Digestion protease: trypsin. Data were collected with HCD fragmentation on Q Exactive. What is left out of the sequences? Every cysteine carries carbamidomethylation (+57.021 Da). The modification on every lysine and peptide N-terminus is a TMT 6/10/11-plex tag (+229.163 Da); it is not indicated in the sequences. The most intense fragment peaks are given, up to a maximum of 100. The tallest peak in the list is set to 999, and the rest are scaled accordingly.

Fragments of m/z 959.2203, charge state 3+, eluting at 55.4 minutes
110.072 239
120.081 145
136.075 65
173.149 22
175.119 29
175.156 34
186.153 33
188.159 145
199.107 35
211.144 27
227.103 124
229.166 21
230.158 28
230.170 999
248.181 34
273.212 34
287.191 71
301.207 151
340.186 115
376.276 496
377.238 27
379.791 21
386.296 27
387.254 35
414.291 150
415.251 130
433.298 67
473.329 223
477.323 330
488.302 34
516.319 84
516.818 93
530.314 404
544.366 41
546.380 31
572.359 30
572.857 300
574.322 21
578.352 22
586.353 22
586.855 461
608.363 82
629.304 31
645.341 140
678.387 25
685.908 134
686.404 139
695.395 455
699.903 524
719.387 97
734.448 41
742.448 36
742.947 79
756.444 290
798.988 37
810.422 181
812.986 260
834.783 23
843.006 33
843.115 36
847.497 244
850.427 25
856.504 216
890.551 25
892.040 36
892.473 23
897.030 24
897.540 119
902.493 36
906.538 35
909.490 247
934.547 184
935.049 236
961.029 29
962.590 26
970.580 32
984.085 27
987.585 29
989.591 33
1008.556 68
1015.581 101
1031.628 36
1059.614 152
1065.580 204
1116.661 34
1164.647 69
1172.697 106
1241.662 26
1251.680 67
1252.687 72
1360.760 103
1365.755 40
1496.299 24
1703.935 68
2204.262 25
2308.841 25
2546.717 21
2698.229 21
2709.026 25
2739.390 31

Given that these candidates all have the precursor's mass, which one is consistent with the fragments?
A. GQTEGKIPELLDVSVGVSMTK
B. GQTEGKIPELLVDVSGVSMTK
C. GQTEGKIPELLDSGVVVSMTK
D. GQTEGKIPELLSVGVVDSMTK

Option: D; peptide: GQTEGKIPELLSVGVVDSMTK. Per candidate, the matched b and y ions number 16 for A, 16 for B, 16 for C and 24 for D.

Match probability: 99%
Labelled peaks: 376.276 is y(1)+ | 477.323 is y(2)+ | 608.363 is y(3)+ | 695.395 is y(4)+ | 810.422 is y(5)+ | 909.490 is y(6)+ | 1008.556 is y(7)+ | 1065.580 is y(8)+ | 1164.647 is y(9)+ | 1251.680 is y(10)+ | 1703.935 is y(14)+ | 287.191 is b(1)+ | 415.251 is b(2)+ | 645.341 is b(4)+ | 1059.614 is b(6)+ | 530.314 is b(6)++ | 1172.697 is b(7)+ | 586.855 is b(7)++ | 699.903 is b(9)++ | 756.444 is b(10)++ | 812.986 is b(11)++ | 856.504 is b(12)++ | 934.547 is b(14)++ | 984.085 is b(15)++ | 230.158 is y(2)-H2O++ | 847.497 is b(12)-H2O++ | 897.030 is b(13)-H2O++ | 387.254 is a(2)+ | 488.302 is a(3)+ | 1031.628 is a(6)+ | 199.107 is internal PE-CO | 211.144 is internal IP | 227.103 is internal PE | 340.186 is internal IPE | 230.170 is tag ion | 935.049 is b(14)++ isotope | 1252.687 is y(10)+ isotope